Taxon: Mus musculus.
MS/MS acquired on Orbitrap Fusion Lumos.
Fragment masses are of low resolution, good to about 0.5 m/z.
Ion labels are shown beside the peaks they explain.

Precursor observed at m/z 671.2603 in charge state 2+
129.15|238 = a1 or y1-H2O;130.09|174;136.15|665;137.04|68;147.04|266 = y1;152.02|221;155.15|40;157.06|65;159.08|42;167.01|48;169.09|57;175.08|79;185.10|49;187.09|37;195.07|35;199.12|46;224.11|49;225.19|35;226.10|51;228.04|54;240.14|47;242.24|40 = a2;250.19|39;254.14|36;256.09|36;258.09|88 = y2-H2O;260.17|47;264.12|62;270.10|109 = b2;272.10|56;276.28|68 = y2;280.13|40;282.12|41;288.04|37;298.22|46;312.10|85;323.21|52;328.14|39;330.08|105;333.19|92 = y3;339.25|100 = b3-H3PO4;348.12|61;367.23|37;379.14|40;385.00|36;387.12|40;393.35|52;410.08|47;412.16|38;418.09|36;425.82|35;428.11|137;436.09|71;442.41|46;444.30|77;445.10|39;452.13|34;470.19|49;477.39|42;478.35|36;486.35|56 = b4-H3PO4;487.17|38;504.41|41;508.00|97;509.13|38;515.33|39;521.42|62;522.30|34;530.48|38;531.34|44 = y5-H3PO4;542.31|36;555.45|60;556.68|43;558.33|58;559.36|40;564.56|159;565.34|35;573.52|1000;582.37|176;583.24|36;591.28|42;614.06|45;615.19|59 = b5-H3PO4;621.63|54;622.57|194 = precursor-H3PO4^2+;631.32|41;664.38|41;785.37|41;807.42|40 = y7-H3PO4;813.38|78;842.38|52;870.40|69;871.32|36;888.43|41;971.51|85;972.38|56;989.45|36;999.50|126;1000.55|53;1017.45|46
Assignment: RLS[Phospho]FES[Phospho]EGEK, probability 0.99
Modified residues: phosphorylation on S3 and phosphorylation on S6; Formula: C50H82N14O25P2; Mass error: +0.7 ppm; Explained intensity: 18%; Backbone bonds with an ion: 4 of 9; Protein: Voltage-gated inwardly rectifying potassium channel KCNH7 (Kcnh7, Q9ER47); Protein's organism: Mus musculus; Residues whose order the peaks leave open: R1-L2, S3-E7